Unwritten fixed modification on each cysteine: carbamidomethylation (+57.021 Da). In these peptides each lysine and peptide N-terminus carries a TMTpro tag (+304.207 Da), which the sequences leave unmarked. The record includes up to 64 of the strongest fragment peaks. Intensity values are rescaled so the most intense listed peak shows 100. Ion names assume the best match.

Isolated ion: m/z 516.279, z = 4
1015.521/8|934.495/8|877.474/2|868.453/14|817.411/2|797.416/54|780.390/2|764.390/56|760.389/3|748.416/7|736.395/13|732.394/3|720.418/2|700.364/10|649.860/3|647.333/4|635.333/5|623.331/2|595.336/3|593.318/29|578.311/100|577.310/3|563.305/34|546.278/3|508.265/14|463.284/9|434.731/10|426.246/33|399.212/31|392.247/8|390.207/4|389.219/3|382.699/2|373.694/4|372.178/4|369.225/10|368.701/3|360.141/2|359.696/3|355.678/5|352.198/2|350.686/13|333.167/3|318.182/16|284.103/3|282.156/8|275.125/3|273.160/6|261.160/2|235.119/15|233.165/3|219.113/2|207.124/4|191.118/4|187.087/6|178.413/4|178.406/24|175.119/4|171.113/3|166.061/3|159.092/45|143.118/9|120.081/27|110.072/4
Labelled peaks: 175.119 = y1, 369.225 = y3, 426.246 = y4, 563.305 = y5, 282.156 = y5 2+, 700.364 = y6, 350.686 = y6 2+, 797.416 = y7, 399.212 = y7 2+, 868.453 = y8, 434.731 = y8 2+, 1015.521 = y9, 508.265 = y9 2+, 593.318 = y11 2+, 649.860 = y12 2+, 392.247 = b1, 463.284 = b2, 578.311 = b3, 764.390 = b4, 877.474 = b5, 934.495 = b6, 352.198 = y3-NH3, 546.278 = y5-NH3, 780.390 = y7-NH3, 736.395 = a4, 143.118 = internal LG-CO, 171.113 = internal LG, 191.118 = internal FA-CO, 207.124 = internal PH-CO, 219.113 = internal FA, 233.165 = internal LF-CO, 235.119 = internal PH, 261.160 = internal LF, 275.125 = internal HH, 318.182 = internal GLF, 372.178 = internal PHH, 389.219 = internal GLFA, 110.072 = imm(H), 120.081 = imm(F), 159.092 = imm(W)
Proposed sequence: SADWLGLFAPHHGPPR - 99%
Chemical formula: C90[13C]7H141N25[15N]2O23
Matched intensity: 85%
Backbone bonds with an ion: 14 of 15
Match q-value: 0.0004
Observed mass: 2061.087 Da

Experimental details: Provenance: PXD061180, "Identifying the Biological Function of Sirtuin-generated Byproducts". Species of origin: Homo sapiens. Conditions of this sample: strain: HCT116; material: cell lysate; extract: soluble fraction after 48-58 °C heat gradient; multiplexed treatments: water control, O-acetyl-ADP-ribose, ADP-ribose, nicotinamide, NAD, AMP (1 mM each). Proteins were subjected to digestion with trypsin. Fragmentation: HCD; instrument: Orbitrap Fusion Lumos.